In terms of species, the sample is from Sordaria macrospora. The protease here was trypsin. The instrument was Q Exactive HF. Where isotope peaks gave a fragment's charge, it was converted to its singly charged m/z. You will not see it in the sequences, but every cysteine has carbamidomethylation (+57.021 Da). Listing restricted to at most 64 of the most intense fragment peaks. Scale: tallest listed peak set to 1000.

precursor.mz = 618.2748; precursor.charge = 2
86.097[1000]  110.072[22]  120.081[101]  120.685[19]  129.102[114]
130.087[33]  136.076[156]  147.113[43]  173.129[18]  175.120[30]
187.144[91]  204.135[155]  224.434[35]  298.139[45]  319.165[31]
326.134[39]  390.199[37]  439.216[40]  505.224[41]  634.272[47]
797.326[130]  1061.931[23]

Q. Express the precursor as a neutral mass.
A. M = (m/z − 1.00728) × 2 = 1234.535 Da.

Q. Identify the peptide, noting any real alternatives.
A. (-17.03)-QDVLYEDADGK - 99%

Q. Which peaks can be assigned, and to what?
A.
  86.097 imm(L/I)
  129.102 y1-H2O+
  130.087 y1-NH3+
  136.076 imm(Y)
  147.113 y1+
  204.135 y2+
  298.139 a3+
  319.165 y3+
  326.134 b3+
  390.199 y4+
  439.216 b4+
  505.224 y5+
  634.272 y6+
  797.326 y7+

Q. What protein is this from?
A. Uncharacterized protein (SMACR_01630, A0A8S8ZWR4), residues 40 to 50.

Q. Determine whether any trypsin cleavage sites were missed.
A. It has none.

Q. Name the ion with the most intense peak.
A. At m/z 86.097: imm(L/I), corresponding to the immonium ion of leucine or isoleucine.